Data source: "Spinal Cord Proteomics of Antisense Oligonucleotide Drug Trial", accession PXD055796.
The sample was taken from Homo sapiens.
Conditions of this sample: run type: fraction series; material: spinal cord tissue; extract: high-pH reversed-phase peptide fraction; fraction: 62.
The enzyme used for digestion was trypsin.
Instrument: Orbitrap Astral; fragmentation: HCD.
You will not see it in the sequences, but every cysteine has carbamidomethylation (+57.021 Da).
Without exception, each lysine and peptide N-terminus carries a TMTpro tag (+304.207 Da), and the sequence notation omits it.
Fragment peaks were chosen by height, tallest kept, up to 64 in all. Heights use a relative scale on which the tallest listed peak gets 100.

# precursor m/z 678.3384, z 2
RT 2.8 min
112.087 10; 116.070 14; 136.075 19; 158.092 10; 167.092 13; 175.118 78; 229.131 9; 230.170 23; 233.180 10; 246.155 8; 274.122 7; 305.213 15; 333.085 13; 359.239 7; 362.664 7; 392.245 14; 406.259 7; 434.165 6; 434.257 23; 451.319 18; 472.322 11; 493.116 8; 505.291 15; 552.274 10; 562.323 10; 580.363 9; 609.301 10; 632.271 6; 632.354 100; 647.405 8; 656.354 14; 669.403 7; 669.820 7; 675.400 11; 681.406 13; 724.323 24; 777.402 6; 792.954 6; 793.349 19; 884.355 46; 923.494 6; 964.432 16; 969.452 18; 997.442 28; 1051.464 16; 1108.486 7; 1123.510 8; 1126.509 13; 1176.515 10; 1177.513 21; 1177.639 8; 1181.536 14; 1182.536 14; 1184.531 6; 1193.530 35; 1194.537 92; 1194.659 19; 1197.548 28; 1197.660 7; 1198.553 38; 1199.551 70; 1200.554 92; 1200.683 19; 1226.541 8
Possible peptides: {"SCGDCLLAR": "confident"}
Modifications: only the fixed ones | Chemical formula: C48[13C]7H95N15[15N]2O18S2 | Theoretical neutral mass: 1354.6658 Da | Precursor error: -2.6 ppm | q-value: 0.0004 | Source protein: Semaphorin-4B (SEMA4B, Q9NPR2)
What each peak is: 175.118 = y(1) | 246.155 = y(2) | 359.239 = y(3) | 472.322 = y(4) | 632.354 = y(5) | 964.432 = y(8) | 392.245 = b(1) | 552.274 = b(2) | 609.301 = b(3) | 724.323 = b(4) | 884.355 = b(5) | 997.442 = b(6) | 158.092 = y(1)-NH3 | 229.131 = y(2)-NH3 | 669.820 = p-NH3^2 | 333.085 = CGD internal | 493.116 = CGDC internal | 112.087 = imm. R-NH3 | 305.213 = intact tag